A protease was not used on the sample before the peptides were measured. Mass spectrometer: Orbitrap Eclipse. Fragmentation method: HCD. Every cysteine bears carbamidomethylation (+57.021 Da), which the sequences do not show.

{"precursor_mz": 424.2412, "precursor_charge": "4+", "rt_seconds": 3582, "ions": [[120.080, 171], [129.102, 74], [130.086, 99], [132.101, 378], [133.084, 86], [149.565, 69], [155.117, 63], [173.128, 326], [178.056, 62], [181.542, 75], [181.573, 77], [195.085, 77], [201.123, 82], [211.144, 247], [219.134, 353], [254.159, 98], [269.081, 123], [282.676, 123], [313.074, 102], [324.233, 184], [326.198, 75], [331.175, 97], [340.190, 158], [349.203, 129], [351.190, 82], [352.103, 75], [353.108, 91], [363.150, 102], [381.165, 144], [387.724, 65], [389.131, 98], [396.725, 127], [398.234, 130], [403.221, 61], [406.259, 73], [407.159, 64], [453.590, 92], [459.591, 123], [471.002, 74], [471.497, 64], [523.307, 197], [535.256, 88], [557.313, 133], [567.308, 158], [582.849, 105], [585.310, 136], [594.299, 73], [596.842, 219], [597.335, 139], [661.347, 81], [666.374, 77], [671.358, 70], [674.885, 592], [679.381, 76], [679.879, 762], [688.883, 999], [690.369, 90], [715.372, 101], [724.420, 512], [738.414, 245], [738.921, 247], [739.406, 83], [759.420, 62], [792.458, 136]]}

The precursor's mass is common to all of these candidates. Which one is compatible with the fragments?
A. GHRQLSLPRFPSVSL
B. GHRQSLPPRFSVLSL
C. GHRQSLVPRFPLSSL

A, which is GHRQLSLPRFPSVSL. Series b and y, matched ions: 14 for A, 6 for B and 6 for C.

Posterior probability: 99%
Peak identities:
m/z 132.101: y1
m/z 219.134: y2
m/z 195.085: b2
m/z 351.190: b3
m/z 340.190: b6²⁺
m/z 792.458: b7
m/z 396.725: b7²⁺
m/z 523.307: b9²⁺
m/z 349.203: b9³⁺
m/z 596.842: b10²⁺
m/z 398.234: b10³⁺
m/z 688.883: b12²⁺
m/z 459.591: b12³⁺
m/z 738.414: b13²⁺
m/z 201.123: y2-H2O
m/z 661.347: b6-H2O
m/z 331.175: b6-H2O²⁺
m/z 387.724: b7-H2O²⁺
m/z 679.879: b12-H2O²⁺
m/z 211.144: int. LP
m/z 120.080: imm. F
m/z 738.921: b13²⁺ isotope